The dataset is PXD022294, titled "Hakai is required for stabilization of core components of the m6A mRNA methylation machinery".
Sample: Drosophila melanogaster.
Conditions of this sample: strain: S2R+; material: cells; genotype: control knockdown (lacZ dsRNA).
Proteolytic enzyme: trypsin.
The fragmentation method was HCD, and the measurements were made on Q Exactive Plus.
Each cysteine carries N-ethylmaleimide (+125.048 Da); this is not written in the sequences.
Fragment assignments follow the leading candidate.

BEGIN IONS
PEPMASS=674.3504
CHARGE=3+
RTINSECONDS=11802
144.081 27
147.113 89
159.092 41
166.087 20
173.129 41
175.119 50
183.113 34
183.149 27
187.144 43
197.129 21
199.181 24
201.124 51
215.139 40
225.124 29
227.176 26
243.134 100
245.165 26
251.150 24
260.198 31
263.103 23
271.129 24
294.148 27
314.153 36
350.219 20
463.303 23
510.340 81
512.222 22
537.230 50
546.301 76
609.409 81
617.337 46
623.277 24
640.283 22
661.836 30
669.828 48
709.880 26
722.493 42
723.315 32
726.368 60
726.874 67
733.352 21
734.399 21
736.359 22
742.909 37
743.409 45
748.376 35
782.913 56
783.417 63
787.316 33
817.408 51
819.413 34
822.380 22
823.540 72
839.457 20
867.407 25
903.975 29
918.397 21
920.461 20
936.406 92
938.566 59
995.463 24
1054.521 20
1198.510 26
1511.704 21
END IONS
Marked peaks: 147.113 is y1; 260.198 is y2; 187.144 is y3++; 510.340 is y4; 609.409 is y5; 722.493 is y6; 823.540 is y7; 938.566 is y8; 742.909 is y13++; 271.129 is b2; 537.230 is b4; 936.406 is b8; 1198.510 is b10; 1511.704 is b13; 734.399 is y13-NH3++; 918.397 is b8-H2O; 243.134 is a2; 350.219 is int LVH; 463.303 is int LVHL; 743.409 is y13++ iso1
Sequence: (ac)-DLEHPTSNFDTLVHLLK (prob. 75%) or something unlisted (prob. 25%)
Measured neutral mass: 2020.029 Da